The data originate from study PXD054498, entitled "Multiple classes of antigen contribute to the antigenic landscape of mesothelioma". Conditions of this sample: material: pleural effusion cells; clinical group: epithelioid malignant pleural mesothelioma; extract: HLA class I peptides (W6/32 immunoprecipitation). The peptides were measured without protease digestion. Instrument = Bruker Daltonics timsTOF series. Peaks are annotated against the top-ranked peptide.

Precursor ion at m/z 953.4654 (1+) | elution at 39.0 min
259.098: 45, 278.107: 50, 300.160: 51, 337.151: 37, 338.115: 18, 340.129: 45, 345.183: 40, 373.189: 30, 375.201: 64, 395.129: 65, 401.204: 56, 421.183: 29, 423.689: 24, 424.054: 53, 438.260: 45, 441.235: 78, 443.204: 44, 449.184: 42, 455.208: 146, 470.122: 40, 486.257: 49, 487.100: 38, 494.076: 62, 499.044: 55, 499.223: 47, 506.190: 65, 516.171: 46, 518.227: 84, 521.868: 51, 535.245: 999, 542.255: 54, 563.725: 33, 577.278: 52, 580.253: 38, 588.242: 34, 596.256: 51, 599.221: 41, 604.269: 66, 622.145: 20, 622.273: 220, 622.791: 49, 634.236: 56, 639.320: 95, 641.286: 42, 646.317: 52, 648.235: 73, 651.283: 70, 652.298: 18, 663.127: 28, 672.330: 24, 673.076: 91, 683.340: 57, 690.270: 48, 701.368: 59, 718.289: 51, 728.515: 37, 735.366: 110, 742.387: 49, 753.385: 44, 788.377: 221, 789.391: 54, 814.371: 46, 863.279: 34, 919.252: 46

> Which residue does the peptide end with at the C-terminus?
It is phenylalanine (F).

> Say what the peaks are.
- 535.245: y5
- 622.273: y6
- 735.366: y7
- 701.368: b7
- 788.377: b8
- 421.183: y4-17
- 518.227: y5-17
- 604.269: y6-18
- 789.391: y8-17
- 401.204: b4-18
- 683.340: b7-18

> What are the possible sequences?
FALSPQGSF, very strong

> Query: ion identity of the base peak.
The peak at m/z 535.245 comes from y5, that is, the last 5 residues (PQGSF), charge 1+.

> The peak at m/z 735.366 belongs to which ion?
The ion at m/z 735.366 is y7, corresponding to the last 7 residues (LSPQGSF), charge 1+.

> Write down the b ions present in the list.
b7 and b8.

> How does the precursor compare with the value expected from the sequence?
Theoretical m/z = 953.4727, thus error = -7.7 ppm.